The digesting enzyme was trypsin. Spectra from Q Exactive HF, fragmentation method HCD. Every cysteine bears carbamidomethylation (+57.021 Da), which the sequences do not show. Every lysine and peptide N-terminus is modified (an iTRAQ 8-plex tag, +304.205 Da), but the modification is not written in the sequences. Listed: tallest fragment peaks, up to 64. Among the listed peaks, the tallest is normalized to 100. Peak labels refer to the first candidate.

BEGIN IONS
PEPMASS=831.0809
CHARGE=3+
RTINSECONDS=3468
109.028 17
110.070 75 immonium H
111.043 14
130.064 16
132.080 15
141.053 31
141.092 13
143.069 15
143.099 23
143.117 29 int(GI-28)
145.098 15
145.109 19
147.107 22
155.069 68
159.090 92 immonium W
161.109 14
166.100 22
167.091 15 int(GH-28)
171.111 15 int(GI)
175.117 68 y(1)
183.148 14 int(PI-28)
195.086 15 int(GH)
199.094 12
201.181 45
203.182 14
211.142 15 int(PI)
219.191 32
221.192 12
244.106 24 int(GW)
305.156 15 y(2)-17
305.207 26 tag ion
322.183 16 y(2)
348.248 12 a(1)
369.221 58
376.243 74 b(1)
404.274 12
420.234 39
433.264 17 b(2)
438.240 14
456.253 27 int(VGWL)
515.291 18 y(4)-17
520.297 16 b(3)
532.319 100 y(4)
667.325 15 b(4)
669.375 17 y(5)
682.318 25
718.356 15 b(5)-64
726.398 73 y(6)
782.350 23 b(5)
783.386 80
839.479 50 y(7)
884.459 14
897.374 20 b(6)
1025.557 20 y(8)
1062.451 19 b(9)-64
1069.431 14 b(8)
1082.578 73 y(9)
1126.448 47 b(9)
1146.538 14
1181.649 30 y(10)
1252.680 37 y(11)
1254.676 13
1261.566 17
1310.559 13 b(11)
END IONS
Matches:
1. AGSM(+15.99)DN(+0.98)GDGIAVGWLGHPIFR 0.98
Calculated monoisotopic mass: 2490.2268 Da | Error: -2.4 ppm | Backbone bonds with an ion: 18 of 20 | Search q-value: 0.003 | Observed mass: 2490.221 Da